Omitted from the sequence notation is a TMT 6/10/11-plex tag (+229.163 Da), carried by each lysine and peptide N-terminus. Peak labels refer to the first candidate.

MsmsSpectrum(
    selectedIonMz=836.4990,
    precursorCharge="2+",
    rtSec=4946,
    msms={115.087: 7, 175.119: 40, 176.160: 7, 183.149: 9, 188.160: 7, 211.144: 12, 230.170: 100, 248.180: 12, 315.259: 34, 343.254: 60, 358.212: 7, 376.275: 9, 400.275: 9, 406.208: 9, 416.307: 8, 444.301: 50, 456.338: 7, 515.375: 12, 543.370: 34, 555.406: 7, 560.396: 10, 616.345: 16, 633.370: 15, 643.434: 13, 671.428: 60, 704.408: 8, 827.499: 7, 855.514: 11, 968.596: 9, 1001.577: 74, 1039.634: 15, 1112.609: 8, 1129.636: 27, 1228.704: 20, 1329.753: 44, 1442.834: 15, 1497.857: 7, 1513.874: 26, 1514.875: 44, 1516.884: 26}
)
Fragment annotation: 175.119 = y1+ +R, 633.370 = y5+, 704.408 = y6+ +A, 1001.577 = y9+ +PSL, 1129.636 = y10+ +Q, 1228.704 = y11+ +V, 1329.753 = y12+ +T, 343.254 = b1+ +L, 444.301 = b2+ +T, 543.370 = b3+ +V, 671.428 = b4+ +Q, 855.514 = b6+ +PS, 968.596 = b7+ +L, 1039.634 = b8+ +A, 406.208 = y3-NH3+, 616.345 = y5-NH3+, 1112.609 = y10-NH3+, 315.259 = a1+, 416.307 = a2+, 515.375 = a3+, 643.434 = a4+, 827.499 = precursor-H2O++, 183.149 = internal-PL-CO, 211.144 = internal-PL, 358.212 = internal-PLF, 230.170 = whole tag
Ranked matches:
  LTVQPSLAPLFTR [secure, 99%]
Mods: only the fixed ones | Molecular formula: C75[13C]4H131N18[15N]O20 | Calculated monoisotopic mass: 1670.9922 Da | Bond coverage: 8 of 12 | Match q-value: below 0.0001 | From protein: non-specific serine/threonine protein kinase (SPEG, A0A3Q2LQW8) | Organism: Equus caballus | Observed mass: 1670.983 Da | Order not shown by the fragments: P5-S6, P9-T12

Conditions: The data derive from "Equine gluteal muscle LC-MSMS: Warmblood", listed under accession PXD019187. Sample organism: Equus caballus. Experimental condition: strain: Warmblood; material: gluteus medius muscle; mixed groups: myofibrillar myopathy and control horses in one TMT10 set; extract: RIPA buffer protein extract, tryptic peptides. For digestion, trypsin was used. Acquisition instrument: Q Exactive HF.